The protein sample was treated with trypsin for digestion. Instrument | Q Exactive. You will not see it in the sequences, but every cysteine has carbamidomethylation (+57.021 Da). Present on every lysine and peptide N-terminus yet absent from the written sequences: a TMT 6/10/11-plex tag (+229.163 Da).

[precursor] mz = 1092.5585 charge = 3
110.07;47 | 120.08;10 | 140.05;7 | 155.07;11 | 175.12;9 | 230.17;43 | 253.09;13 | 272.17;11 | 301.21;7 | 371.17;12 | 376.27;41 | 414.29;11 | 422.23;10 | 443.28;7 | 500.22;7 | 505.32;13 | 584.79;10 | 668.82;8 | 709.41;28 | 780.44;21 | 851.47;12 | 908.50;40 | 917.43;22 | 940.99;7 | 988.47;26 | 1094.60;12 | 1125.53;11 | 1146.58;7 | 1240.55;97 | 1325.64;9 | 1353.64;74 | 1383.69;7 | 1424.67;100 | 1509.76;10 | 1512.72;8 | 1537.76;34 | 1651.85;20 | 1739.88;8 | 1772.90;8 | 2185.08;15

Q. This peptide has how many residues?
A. A total of 27 residues.

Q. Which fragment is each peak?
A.
- 1424.67: b11+
- 1240.55: b9+
- 1353.64: b10+
- 110.07: immonium H
- 230.17: whole tag
- 376.27: y1+
- 908.50: y7+
- 1537.76: b12+
- 709.41: y4+
- 988.47: b7+
- 917.43: b6+
- 780.44: y5+
- 253.09: int(HD)
- 505.32: y2+
- 1094.60: y9+
- 851.47: y6+
- 1125.53: b8+
- 120.08: immonium F
- 1509.76: a12+
- 1325.64: a10+
- 1512.72: y13+
- 1383.69: y12+
- 443.28: b2+

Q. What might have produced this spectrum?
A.
- NVCENAAHDLAILIESSDSVGAAGFEK	0.99

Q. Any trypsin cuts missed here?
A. No missed sites.

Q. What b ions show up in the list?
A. b2, b6, b7, b8, b9, b10, b11 and b12.